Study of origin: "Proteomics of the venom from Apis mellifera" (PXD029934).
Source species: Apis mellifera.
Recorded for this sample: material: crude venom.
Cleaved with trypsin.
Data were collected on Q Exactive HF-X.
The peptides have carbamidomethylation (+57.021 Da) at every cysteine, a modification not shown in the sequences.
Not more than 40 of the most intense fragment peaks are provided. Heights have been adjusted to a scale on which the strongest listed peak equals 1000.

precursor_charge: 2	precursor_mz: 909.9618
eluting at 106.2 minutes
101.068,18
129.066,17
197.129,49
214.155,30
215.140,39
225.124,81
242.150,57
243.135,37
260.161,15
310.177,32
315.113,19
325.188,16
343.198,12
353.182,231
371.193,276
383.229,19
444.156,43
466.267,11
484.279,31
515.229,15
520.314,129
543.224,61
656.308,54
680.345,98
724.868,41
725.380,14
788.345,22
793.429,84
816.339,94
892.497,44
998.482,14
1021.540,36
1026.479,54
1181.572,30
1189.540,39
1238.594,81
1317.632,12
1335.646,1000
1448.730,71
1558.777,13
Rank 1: ELQLPGCEVLCPLYK, high
Chemical formula: C81H131N19O24S2; Precursor mass error: +1.9 ppm; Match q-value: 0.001; Precursor neutral mass: 1817.909 Da
Annotated peaks:
214.16,int. LQ-CO
215.14,a2
225.12,b2-H2O
242.15,int. LQ
243.14,b2
310.18,y2
315.11,int. PGC
343.20,a3
353.18,b3-H2O
371.19,b3
444.16,int. PGCE
466.27,b4-H2O
484.28,b4
520.31,y4
543.22,int. PGCEV
656.31,int. PGCEVL
680.35,y5
724.87,y12++
793.43,y6
892.50,y7
1021.54,y8
1181.57,y9
1238.59,y10
1317.63,y11-H2O
1335.65,y11
1448.73,y12
1558.78,y13-H2O